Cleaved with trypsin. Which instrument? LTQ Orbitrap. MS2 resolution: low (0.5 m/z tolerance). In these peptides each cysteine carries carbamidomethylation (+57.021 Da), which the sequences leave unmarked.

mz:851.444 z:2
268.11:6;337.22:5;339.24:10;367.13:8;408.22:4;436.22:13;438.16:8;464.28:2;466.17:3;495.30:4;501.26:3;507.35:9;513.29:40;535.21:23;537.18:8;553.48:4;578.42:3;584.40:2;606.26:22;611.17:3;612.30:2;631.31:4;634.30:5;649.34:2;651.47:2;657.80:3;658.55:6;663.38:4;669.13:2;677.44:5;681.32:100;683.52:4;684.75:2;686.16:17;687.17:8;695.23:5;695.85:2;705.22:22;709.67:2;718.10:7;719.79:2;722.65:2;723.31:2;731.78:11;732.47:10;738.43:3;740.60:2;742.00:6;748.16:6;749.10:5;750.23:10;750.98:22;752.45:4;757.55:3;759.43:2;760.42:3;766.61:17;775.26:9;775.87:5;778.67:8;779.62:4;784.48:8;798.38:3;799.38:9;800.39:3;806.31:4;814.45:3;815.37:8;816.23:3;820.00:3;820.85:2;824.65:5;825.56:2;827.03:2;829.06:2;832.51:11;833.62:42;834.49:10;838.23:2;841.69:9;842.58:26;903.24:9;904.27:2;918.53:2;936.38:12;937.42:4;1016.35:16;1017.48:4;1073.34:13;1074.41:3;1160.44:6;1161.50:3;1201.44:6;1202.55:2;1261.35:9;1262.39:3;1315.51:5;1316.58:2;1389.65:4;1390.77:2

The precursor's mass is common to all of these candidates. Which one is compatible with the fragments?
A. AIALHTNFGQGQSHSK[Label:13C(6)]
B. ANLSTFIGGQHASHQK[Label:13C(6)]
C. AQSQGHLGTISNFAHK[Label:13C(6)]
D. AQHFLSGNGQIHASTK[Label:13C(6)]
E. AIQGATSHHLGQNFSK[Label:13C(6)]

Which one? E, AIQGATSHHLGQNFSK[Label:13C(6)].

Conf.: secure, 99%
Fragment ions: y4 = 501.26, y9 2+ or b11 2+ = 537.18, y6-NH3 = 669.13, y6 = 686.16, y6 isotope = 687.17, b14 2+ = 731.78, b8-H2O = 748.16, y14-H2O 2+ = 750.23, b15 2+ = 775.26, y7 = 799.38, y7 isotope = 800.39, parent-H2O 2+ = 842.58, b9 = 903.24, b9 isotope = 904.27, y8 = 936.38, y8 isotope = 937.42, b10 = 1016.35, b10 isotope = 1017.48, y9 or b11 = 1073.34, y10 = 1160.44, y10 isotope = 1161.50, b12 = 1201.44, b12 isotope = 1202.55, y11 = 1261.35, y11 isotope = 1262.39, y13 = 1389.65, y13 isotope = 1390.77